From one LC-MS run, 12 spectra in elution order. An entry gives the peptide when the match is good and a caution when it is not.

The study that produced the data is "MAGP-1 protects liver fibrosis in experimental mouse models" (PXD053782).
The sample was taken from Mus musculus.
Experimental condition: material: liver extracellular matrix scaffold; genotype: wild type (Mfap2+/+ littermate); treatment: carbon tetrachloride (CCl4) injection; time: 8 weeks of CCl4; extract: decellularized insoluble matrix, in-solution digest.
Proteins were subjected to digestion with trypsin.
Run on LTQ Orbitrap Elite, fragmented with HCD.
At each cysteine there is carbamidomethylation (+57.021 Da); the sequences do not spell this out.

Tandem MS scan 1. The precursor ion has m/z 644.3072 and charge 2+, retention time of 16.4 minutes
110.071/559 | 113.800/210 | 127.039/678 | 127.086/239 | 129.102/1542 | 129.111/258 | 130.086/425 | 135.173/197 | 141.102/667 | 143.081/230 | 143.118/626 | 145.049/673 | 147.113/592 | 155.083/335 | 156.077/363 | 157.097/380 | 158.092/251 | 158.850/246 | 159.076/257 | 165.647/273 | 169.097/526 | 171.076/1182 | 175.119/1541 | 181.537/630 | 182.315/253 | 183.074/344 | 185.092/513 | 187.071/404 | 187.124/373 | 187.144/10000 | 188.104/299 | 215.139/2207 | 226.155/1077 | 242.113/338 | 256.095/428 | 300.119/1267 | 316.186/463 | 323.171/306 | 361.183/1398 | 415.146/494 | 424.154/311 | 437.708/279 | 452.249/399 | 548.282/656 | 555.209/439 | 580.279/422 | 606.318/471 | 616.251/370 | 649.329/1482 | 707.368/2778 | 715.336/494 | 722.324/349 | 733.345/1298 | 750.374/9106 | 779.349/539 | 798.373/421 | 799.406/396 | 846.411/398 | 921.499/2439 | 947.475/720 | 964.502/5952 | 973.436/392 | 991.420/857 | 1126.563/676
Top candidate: none found

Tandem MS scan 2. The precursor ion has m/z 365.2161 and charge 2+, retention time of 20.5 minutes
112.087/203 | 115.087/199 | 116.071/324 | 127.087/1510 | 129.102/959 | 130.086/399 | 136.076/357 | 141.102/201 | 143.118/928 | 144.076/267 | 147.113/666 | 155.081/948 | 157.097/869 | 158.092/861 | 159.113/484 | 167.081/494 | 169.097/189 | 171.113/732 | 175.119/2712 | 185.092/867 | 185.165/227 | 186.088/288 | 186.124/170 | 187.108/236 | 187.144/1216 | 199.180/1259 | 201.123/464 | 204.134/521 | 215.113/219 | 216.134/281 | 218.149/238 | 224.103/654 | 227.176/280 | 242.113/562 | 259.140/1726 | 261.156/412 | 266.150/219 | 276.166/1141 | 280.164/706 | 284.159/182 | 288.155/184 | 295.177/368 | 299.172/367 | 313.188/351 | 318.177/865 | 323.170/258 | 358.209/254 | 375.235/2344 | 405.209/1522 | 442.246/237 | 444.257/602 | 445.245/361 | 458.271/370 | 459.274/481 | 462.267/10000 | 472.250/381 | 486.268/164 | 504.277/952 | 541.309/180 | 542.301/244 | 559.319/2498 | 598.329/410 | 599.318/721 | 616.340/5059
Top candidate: LGPSVTR
Estimated probability: 98%
Mass error: -0.6 ppm
Explained intensity: 72%
Backbone bonds with an ion: 6 of 6
Ion assignments:
112.087/203 imm R-NH3 | 115.087/199 unknown | 116.071/324 unknown | 127.087/1510 int(GP-CO) | 129.102/959 unknown | 130.086/399 unknown | 136.076/357 unknown | 141.102/201 unknown | 143.118/928 a2+ | 144.076/267 unknown | 147.113/666 unknown | 155.081/948 int(GP) | 157.097/869 int(PS-CO) | 158.092/861 y1-NH3+ | 159.113/484 int(SV-CO) | 167.081/494 int(PS-H2O) | 169.097/189 int(SV-H2O) | 171.113/732 b2+ | 175.119/2712 y1+ | 185.092/867 int(PS) | 185.165/227 unknown | 186.088/288 unknown | 186.124/170 unknown | 187.108/236 int(SV) | 187.144/1216 unknown | 199.180/1259 unknown | 201.123/464 int(VT) | 204.134/521 unknown | 215.113/219 unknown | 216.134/281 unknown | 218.149/238 unknown | 224.103/654 int(GPS-H2O) | 227.176/280 unknown | 242.113/562 int(GPS) | 259.140/1726 y2-NH3+ | 261.156/412 unknown | 266.150/219 int(PSV-H2O) | 276.166/1141 y2+ | 280.164/706 y5++ | 284.159/182 int(PSV) | 288.155/184 int(SVT) | 295.177/368 unknown | 299.172/367 unknown | 313.188/351 unknown | 318.177/865 unknown | 323.170/258 unknown | 358.209/254 y3-NH3+ | 375.235/2344 y3+ | 405.209/1522 unknown | 442.246/237 unknown | 444.257/602 y4-H2O+ | 445.245/361 y4-NH3+ | 458.271/370 unknown | 459.274/481 unknown | 462.267/10000 y4+ | 472.250/381 unknown | 486.268/164 unknown | 504.277/952 unknown | 541.309/180 y5-H2O+ | 542.301/244 unknown | 559.319/2498 y5+ | 598.329/410 y6-H2O+ | 599.318/721 y6-NH3+ | 616.340/5059 y6+

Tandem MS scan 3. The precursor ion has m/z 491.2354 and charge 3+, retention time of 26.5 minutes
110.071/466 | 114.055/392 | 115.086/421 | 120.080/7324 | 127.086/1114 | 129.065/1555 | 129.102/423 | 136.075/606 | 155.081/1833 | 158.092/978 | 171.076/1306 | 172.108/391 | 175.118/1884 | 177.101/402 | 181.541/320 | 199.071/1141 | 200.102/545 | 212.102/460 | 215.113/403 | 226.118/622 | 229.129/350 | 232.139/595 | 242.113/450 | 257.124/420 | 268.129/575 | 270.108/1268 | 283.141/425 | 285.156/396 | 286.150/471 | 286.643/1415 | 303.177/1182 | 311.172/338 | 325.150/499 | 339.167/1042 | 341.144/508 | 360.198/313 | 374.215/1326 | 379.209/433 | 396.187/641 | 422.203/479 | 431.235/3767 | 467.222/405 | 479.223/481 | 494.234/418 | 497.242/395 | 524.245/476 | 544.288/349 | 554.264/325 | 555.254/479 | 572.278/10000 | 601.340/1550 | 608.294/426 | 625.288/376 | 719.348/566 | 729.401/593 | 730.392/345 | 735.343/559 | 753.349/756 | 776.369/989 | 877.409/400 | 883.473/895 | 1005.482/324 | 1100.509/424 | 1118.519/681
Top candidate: none found

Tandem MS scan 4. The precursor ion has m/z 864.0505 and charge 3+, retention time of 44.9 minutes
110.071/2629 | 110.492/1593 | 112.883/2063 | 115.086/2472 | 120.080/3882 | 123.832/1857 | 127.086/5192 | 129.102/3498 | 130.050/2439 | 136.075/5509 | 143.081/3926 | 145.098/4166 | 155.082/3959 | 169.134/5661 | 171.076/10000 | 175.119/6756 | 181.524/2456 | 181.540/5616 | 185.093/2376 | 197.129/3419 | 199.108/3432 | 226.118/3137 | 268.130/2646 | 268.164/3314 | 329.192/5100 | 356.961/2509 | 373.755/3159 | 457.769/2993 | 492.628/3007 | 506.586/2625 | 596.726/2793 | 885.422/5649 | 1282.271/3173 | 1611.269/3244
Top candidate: not identified

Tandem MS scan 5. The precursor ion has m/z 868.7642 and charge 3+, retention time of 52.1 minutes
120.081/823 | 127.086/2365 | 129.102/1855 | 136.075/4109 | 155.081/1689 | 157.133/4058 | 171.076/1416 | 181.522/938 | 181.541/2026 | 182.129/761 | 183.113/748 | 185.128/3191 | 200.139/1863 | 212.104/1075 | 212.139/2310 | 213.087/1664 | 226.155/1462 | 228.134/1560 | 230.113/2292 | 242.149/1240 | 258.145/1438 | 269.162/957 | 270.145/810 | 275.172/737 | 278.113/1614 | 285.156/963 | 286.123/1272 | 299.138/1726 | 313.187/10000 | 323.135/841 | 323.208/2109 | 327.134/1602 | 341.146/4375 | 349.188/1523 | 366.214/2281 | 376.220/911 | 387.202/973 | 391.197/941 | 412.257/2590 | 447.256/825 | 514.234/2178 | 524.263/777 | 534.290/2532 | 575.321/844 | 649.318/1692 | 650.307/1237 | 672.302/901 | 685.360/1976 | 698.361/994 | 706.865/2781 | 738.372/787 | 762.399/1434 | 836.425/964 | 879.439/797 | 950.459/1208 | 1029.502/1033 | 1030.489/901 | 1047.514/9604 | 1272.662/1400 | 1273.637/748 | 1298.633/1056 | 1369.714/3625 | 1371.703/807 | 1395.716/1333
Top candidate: none found

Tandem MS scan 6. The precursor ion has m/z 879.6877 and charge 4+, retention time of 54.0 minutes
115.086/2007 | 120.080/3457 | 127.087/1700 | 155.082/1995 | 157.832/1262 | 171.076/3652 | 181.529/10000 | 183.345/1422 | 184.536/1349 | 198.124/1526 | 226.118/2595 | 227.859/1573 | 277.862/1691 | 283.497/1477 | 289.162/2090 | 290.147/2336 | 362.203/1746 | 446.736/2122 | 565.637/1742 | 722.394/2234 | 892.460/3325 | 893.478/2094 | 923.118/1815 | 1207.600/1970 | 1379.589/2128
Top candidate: not identified

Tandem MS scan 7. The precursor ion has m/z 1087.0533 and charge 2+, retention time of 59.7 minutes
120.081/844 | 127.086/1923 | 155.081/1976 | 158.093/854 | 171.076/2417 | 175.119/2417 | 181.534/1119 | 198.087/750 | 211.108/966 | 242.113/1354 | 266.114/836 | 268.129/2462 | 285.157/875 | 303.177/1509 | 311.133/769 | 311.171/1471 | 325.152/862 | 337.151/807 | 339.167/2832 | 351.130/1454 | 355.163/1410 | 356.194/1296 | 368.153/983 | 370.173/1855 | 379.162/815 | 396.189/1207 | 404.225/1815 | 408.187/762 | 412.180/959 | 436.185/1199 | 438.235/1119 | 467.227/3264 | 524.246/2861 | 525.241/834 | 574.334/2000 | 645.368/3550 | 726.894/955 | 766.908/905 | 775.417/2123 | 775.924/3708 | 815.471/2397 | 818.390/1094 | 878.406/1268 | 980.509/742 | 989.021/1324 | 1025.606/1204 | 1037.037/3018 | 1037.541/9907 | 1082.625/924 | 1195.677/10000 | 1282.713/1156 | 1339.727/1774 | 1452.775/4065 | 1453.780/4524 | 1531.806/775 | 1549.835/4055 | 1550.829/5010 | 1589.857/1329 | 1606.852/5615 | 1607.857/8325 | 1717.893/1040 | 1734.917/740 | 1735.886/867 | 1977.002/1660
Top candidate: unknown

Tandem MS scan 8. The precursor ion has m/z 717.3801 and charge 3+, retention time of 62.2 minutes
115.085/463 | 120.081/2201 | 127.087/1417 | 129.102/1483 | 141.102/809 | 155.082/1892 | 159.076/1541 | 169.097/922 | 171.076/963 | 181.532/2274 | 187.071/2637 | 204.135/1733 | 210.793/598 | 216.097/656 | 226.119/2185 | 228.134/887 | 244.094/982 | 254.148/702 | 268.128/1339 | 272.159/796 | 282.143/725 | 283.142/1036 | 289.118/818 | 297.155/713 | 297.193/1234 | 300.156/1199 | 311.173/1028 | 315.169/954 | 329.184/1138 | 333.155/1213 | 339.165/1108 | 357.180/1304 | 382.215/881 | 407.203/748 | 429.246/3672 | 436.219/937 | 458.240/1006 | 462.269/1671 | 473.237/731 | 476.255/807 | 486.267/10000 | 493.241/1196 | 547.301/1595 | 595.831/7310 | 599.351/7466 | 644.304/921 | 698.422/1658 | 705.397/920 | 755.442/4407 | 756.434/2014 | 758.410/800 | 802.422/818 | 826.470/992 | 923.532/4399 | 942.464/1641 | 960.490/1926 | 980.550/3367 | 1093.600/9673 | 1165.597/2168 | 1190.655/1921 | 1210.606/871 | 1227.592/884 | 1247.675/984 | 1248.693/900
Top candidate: no confident match

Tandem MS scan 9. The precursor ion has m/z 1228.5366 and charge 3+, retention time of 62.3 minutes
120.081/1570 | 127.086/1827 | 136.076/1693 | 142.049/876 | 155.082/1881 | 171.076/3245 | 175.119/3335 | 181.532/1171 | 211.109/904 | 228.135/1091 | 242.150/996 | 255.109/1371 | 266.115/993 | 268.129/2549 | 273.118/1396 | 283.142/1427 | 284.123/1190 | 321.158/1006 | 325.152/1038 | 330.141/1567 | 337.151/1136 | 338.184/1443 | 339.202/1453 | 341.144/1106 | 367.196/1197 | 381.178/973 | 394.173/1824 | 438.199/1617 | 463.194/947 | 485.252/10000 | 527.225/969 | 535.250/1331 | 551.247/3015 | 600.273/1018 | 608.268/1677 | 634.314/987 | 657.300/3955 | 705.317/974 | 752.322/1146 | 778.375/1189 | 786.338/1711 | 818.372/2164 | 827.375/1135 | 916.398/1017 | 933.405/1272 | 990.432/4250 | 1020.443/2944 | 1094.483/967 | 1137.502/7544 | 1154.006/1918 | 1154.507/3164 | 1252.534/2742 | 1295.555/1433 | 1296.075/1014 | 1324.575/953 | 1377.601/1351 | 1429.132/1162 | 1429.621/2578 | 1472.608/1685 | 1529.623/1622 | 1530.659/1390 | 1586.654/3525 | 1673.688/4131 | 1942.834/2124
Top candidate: none found

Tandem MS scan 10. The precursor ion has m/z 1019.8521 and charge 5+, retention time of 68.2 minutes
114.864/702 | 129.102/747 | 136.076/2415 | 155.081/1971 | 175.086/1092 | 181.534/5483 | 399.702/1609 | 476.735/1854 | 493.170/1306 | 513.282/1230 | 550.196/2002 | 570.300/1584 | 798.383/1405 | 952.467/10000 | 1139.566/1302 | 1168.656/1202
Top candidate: no reliable match

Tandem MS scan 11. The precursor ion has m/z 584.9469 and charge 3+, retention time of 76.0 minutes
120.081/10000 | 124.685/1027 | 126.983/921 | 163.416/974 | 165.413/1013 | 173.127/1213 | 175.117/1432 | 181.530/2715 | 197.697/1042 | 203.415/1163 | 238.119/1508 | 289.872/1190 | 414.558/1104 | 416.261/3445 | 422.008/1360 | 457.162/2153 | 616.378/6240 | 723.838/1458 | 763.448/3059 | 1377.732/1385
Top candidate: GPTMPDEDFFSLIQR
Estimated probability: 90%
Mass error: -0.0 ppm
Explained intensity: 58%
Backbone bonds with an ion: 4 of 14
Ion assignments:
120.081/10000 imm F | 124.685/1027 unknown | 126.983/921 unknown | 163.416/974 unknown | 165.413/1013 unknown | 173.127/1213 unknown | 175.117/1432 y1+ | 181.530/2715 unknown | 197.697/1042 unknown | 203.415/1163 unknown | 238.119/1508 b3-H2O+ | 289.872/1190 unknown | 414.558/1104 unknown | 416.261/3445 y3+ | 422.008/1360 unknown | 457.162/2153 unknown | 616.378/6240 y5+ | 723.838/1458 unknown | 763.448/3059 y6+ | 1377.732/1385 unknown

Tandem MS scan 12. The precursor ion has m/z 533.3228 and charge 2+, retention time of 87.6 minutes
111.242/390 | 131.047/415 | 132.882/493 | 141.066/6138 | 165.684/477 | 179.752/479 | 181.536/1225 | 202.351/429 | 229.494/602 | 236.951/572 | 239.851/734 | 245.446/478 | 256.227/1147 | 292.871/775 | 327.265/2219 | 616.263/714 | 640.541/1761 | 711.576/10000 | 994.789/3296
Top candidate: unassigned